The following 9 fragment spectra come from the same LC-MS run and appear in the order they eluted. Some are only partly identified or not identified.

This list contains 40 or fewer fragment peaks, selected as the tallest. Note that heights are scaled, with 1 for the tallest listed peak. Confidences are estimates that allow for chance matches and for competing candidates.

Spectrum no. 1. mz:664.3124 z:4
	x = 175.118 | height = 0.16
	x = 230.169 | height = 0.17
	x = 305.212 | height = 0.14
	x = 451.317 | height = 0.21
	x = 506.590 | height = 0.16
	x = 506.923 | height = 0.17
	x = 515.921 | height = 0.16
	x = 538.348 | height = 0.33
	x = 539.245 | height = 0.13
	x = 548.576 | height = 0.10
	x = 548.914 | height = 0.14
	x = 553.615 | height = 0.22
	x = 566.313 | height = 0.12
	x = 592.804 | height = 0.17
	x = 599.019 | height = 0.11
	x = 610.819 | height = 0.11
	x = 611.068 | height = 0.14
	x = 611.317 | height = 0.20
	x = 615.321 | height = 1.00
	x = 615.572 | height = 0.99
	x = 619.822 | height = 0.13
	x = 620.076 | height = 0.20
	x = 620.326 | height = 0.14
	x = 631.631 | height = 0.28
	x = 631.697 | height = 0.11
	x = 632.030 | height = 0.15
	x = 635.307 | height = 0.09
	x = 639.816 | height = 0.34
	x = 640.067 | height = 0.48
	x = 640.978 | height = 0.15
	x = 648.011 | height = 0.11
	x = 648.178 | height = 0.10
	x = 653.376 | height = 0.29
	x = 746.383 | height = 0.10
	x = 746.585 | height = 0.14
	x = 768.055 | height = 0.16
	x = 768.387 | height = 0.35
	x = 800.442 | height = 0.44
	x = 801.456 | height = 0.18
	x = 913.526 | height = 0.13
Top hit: (tmtpro)-S(ph)QSRERGDHS(ph)HLFDSK(tmtpro), low, 40%; or (tmtpro)-S(ph)QS(ph)RERGDHSHLFDSK(tmtpro), very low, 30%; or (tmtpro)-SQS(ph)RERGDHS(ph)HLFDSK(tmtpro), very low, 20%
The doubt is over which residue is modified.
Ions assigned, taking the likeliest candidate: p-98^4+ iso1 640.07, y4 800.44, p-98^4+ 639.82, y2 538.35, y3 653.38, y1 451.32, whole tag 305.21, y5 913.53

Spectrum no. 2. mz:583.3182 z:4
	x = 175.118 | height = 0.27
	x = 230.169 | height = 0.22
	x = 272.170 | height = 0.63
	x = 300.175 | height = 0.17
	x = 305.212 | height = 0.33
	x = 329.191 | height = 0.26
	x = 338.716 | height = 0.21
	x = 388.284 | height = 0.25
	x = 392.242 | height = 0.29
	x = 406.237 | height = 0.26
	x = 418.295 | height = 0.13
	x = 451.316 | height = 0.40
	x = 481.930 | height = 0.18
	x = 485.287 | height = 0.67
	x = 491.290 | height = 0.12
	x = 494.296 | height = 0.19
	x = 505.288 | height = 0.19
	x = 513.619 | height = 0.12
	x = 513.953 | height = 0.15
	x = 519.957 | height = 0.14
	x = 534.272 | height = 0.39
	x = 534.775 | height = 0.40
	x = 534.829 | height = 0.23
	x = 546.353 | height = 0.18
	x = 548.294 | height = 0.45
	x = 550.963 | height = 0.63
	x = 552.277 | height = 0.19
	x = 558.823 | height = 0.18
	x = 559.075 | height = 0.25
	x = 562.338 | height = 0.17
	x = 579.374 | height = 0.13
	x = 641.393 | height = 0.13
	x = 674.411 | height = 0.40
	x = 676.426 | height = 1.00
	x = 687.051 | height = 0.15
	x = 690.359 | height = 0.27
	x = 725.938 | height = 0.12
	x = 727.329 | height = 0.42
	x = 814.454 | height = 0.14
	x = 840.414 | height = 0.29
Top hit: (tmtpro)-SSS(ph)PHDK(tmtpro)NLPQK(tmtpro), moderate, 80%; or (tmtpro)-SS(ph)SPHDK(tmtpro)NLPQK(tmtpro), very low, 20%
The doubt is over which residue is modified.
Ions assigned, taking the likeliest candidate: y3 676.43, b3-98 548.29, y1 451.32, whole tag 305.21, b1 392.24, p-98^4+ iso1 559.08, y3^2+ 338.72, b9^3+ 552.28, p-98^4+ 558.82, y9^3+ 562.34, y2 579.37, y7^2+ 725.94

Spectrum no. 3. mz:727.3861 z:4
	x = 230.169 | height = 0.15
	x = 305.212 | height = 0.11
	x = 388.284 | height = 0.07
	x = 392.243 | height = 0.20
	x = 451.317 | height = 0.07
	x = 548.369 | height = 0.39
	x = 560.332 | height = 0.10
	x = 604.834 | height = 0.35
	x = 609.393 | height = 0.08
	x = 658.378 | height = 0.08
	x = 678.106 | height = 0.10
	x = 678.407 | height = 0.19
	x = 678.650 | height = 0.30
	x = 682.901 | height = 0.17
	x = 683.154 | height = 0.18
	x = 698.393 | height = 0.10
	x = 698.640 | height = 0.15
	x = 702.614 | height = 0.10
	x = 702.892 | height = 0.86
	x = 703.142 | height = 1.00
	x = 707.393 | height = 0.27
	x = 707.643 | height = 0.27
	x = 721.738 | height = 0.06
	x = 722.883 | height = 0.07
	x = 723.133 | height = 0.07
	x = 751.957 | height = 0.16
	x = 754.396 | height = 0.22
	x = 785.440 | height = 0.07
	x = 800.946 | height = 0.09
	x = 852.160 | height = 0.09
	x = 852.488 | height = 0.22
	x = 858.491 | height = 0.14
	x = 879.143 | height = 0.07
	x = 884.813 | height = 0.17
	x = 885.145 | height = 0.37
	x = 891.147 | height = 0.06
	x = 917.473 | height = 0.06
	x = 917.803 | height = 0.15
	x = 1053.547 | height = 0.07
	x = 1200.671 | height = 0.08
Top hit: (tmtpro)-SPAPGAPTRS(ph)PSTPAK(tmtpro)S(ph)PK(tmtpro), high, 85%
Ions assigned: p-98^4+ iso1 703.14, p-98^4+ 702.89, y2 548.37, b10-98^2+ 604.83, b1 392.24, y9-98^2+ 751.96, whole tag 305.21, b3 560.33, y9^2+ 800.95, y6-98^2+ 609.39, y6^2+ 658.38, y1 451.32, p-18^4+ 722.88, p-17^4+ 723.13, b6 785.44

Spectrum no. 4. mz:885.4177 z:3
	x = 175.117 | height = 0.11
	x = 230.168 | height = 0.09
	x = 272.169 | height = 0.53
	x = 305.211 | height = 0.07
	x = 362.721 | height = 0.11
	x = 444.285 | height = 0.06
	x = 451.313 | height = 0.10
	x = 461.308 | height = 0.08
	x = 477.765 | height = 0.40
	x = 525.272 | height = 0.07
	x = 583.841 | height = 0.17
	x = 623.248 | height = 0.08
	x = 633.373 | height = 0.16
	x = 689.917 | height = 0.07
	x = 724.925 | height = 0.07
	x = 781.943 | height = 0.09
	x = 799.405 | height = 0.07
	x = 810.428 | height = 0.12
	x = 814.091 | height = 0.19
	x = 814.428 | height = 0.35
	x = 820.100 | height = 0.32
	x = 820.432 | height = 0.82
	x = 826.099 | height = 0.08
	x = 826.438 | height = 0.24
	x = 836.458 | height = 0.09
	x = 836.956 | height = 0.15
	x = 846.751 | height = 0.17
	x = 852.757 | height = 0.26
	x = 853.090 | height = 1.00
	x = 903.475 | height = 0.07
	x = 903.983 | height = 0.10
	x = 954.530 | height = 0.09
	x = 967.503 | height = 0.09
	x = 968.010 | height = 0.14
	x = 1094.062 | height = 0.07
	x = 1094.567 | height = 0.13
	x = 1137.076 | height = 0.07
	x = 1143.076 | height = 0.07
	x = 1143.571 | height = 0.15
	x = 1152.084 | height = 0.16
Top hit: (tmtpro)-RPPSPDVIVLS(ph)DNEQPSS(ph)PR, high, 95%
Ions assigned: y2 272.17, b6^2+ 477.77, p-98^3+ 852.76, b8^2+ 583.84, b9^2+ 633.37, b15-98^2+ iso1 968.01, b4-18^2+ 362.72, y1 175.12, b14-98^2+ iso1 903.98, b6 954.53, b12-98^2+ 781.94, b15-98^2+ 967.50, y5 623.25, b1 461.31, y5-98 525.27, b14-98^2+ 903.48, b10^2+ 689.92, whole tag 305.21

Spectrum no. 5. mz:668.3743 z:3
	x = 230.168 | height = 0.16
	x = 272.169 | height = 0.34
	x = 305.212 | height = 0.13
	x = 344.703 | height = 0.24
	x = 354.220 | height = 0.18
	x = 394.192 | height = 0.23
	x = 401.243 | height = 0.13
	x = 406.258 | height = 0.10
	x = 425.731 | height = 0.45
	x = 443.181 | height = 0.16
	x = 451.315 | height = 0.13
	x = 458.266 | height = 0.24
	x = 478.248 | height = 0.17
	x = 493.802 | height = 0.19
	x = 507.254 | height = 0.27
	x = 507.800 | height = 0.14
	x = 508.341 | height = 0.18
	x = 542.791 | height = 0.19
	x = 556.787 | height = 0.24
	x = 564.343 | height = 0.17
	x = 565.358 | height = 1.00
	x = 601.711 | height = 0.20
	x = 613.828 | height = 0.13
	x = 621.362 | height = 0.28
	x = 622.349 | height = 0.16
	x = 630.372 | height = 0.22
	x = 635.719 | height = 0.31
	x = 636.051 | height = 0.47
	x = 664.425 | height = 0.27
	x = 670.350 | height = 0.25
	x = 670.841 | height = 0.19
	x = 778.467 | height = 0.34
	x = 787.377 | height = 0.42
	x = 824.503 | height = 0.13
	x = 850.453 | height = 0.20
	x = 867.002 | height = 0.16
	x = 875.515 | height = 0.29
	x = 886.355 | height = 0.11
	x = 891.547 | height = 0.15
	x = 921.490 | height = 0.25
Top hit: (tmtpro)-RASS(ph)LNVLNVGGK(tmtpro), moderate, 75%; or (tmtpro)-RAS(ph)SLNVLNVGGK(tmtpro), very low, 25%
The doubt is over which residue is modified.
Ions assigned, taking the likeliest candidate: y3 565.36, p-98^3+ iso1 636.05, y5 778.47, p-98^3+ 635.72, b9-98^2+ 621.36, b6^2+ 507.25, y4 664.43, b9^2+ 670.35, b6-98^2+ 458.27, b4-98^2+ 344.70, b7^2+ 556.79, y2 508.34, b8-98^2+ 564.34, y6 891.55, b7-98^2+ 507.80, b5-98^2+ 401.24, whole tag 305.21, y1 451.32

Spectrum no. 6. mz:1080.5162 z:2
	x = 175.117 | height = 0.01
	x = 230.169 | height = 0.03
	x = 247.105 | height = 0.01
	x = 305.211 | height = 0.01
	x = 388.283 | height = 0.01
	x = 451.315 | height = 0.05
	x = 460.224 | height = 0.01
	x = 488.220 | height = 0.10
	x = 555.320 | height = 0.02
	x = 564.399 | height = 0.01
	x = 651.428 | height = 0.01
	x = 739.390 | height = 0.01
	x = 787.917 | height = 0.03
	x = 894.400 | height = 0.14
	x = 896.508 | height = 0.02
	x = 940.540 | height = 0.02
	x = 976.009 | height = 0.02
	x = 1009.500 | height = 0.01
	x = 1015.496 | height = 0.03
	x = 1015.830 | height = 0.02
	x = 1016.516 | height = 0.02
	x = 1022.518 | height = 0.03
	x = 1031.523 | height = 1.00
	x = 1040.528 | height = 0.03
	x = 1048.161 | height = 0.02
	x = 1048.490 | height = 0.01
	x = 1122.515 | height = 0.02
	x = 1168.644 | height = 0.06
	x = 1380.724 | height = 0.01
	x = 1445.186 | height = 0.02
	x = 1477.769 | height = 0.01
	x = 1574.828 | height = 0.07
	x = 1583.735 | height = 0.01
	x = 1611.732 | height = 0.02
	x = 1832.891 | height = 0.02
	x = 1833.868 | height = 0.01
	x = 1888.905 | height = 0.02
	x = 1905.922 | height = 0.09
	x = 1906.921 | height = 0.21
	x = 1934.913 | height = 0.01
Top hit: (ac)-S(ph)YGRPPPDVEGMTSLK(tmtpro), very high, 99%
Ions assigned: p-98^2+ 1031.52, b8-98 894.40, b4-98 488.22, y12 1574.83, y8 1168.64, y1 451.32, y12^2+ 787.92, b10-98 1122.52, y6 940.54, b15-98 1611.73, y15^2+ 976.01, whole tag 305.21, y11 1477.77, y3 651.43, y10 1380.72, y11^2+ 739.39, y2 564.40

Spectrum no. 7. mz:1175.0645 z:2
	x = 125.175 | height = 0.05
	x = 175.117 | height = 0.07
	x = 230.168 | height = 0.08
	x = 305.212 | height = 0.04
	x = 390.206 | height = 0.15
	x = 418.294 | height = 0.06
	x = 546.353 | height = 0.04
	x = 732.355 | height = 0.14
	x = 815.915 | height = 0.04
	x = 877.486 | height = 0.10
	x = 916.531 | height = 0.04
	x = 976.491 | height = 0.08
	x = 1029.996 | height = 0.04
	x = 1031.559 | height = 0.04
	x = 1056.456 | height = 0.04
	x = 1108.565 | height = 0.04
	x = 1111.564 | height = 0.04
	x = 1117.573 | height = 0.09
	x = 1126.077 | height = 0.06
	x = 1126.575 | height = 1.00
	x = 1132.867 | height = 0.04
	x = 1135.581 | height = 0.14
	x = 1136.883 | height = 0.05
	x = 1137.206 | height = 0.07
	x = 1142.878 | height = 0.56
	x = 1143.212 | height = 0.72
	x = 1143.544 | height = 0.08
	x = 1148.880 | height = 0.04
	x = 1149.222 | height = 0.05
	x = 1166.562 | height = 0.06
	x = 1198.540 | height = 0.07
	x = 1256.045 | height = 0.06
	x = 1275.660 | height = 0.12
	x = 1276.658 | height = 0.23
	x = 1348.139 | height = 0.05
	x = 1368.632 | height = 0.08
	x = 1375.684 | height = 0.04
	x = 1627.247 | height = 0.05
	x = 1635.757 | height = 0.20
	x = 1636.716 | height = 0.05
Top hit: (tmtpro)-GSGSQS(ph)SVPSVDQFTGVGIR, very low, 20%; or (tmtpro)-GSGS(ph)QSSVPSVDQFTGVGIR, very low, 15%; or (tmtpro)-GSGSQSS(ph)VPSVDQFTGVGIR, very low, 10%; or (tmtpro)-GS(ph)GSQSSVPSVDQFTGVGIR, very low, 10%
The doubt is over which residue is modified.
Ions assigned, taking the likeliest candidate: y12 1275.66, y8 877.49, b8-98 976.49, y1 175.12, p-17^2+ 1166.56, p-98^2+ 1126.08, b8-18 1056.46, whole tag 305.21

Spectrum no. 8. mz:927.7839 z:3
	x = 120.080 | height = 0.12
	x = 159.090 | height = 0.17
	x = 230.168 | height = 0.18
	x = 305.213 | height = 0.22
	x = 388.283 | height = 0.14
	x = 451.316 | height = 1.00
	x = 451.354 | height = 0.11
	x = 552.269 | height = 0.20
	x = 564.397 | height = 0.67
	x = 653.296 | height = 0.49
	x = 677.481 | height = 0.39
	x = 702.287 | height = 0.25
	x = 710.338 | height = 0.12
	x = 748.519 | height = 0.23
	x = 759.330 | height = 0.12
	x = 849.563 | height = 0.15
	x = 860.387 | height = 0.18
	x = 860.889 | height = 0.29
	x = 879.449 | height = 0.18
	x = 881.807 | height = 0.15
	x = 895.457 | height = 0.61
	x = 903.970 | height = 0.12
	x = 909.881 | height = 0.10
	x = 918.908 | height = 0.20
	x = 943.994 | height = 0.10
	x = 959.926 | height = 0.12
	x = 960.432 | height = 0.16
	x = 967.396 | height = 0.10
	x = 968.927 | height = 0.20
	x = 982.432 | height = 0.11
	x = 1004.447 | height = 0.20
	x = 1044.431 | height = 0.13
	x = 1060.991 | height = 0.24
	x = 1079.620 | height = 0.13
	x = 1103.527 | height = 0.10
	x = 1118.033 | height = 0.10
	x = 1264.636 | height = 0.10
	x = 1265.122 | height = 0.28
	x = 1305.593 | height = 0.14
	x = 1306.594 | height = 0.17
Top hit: (tmtpro)-RGTGQS(ph)DDSDIWDDTALIK(tmtpro), high, 85%; or (tmtpro)-RGT(ph)GQSDDSDIWDDTALIK(tmtpro), very low, 10%
The doubt is over which residue is modified.
Ions assigned, taking the likeliest candidate: y1 451.32, y2 564.40, b10-98^2+ 653.30, y3 677.48, b13-98^2+ iso1 860.89, b10^2+ 702.29, y4 748.52, whole tag 305.21, b8-98^2+ 552.27, b13-98^2+ 860.39, immonium W 159.09, b10-98 iso1 1306.59, y5 849.56, b10-98 1305.59, b16-17^2+ 1044.43, y7 1079.62, b8-98 1103.53

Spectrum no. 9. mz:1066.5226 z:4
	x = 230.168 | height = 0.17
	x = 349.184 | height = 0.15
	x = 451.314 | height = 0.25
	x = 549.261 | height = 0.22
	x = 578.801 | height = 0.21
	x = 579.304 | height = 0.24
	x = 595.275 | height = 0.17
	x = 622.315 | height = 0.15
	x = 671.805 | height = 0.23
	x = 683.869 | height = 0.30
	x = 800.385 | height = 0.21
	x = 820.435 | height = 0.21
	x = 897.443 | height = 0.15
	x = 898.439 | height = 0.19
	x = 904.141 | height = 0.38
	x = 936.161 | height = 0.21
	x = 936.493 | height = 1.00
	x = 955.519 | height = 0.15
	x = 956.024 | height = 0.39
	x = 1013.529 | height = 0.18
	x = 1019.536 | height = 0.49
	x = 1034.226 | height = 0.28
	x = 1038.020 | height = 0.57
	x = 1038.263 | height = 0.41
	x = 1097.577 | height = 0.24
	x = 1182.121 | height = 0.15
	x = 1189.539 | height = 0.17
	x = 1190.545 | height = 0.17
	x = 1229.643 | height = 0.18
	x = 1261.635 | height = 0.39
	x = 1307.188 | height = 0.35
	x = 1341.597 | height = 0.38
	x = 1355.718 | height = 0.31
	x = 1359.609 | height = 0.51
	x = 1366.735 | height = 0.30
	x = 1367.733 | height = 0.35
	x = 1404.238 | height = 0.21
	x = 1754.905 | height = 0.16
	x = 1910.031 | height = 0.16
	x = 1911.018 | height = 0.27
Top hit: (tmtpro)-RS(ph)SSSSAAAST(ph)PPPGPPAPADPLGYLPLHGGYQYK(tmtpro), very low, 10%; or (tmtpro)-RSS(ph)SSSAAAST(ph)PPPGPPAPADPLGYLPLHGGYQYK(tmtpro), very low, 10%; or (tmtpro)-RSSS(ph)SSAAAST(ph)PPPGPPAPADPLGYLPLHGGYQYK(tmtpro), very low, 10%; or (tmtpro)-RSSSSS(ph)AAAST(ph)PPPGPPAPADPLGYLPLHGGYQYK(tmtpro), very low, 10%
The doubt is over which residue is modified.
Ions assigned, taking the likeliest candidate: b11-98 1359.61, y6 1019.54, y9 iso1 1367.73, y9^2+ 683.87, y9 1366.74, y1 451.31, y7^2+ iso1 579.30, internal PPAPAD 549.26, y24^3+ 936.16, y7^2+ 578.80, y20^2+ 1229.64, b9^2+ 595.28, b9 iso1 1190.55, b9 1189.54, y14 1910.03, internal PPPG 349.18, y14^2+ 955.52

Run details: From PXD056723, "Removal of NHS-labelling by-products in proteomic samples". The study covers Homo sapiens and Bos taurus. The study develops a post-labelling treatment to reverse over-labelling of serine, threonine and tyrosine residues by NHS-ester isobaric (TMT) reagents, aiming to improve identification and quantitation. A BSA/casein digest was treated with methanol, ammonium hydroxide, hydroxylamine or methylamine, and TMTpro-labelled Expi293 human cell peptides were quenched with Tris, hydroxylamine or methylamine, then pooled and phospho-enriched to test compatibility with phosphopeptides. Sample conditions: strain: Expi293; material: cell line tryptic peptides; treatment: pooled quench conditions; extract: phosphopeptide enriched (Zr IMAC); pooled channels: Tris, hydroxylamine, methylamine quench. Digestion enzyme: trypsin. Fragmentation by HCD; spectra measured on Orbitrap Ascend.